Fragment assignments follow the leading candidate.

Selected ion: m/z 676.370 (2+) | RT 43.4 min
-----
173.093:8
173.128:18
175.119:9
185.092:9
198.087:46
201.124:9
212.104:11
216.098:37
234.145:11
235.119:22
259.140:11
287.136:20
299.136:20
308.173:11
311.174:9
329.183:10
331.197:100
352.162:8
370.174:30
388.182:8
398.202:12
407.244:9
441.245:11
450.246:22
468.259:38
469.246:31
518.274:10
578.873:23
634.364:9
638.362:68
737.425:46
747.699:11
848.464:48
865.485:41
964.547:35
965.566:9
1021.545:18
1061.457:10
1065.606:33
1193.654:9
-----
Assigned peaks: 173.093 int(AT), 173.128 int(TV-CO), 185.092 int(PS), 198.087 b3-H2O+, 201.124 int(TV), 216.098 b3+, 234.145 y2+, 235.119 int(HP), 259.140 a4+, 287.136 b4+, 308.173 int(GIH), 311.174 int(TVQ-H2O), 329.183 int(TVQ), 331.197 y3+, 370.174 b5-H2O+, 388.182 b5+, 450.246 y4-H2O+, 468.259 y4+, 469.246 b6-H2O+, 638.362 y6+, 737.425 y7+, 848.464 y8-NH3+, 865.485 y8+, 964.547 y9+, 1021.545 b11+, 1065.606 y10+, 1193.654 y12+
Candidate: ASGATVQVGIHPSK
Posterior probability: 0.99
Molecular formula: C58H98N18O19 | Share of listed intensity explained: 83% | Bonds covered: 10 of 13 | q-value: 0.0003 | Precursor neutral mass: 1350.725 Da

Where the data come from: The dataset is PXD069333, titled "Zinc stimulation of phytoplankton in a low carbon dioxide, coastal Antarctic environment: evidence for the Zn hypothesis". Experimental condition: organism: marine phytoplankton community (marine metagenome); material: seawater particulate biomass on GFF filter; setting: coastal Antarctic surface ocean, shipboard incubation; treatment: unamended control. Proteolysis was carried out with trypsin. Acquired on Orbitrap Fusion.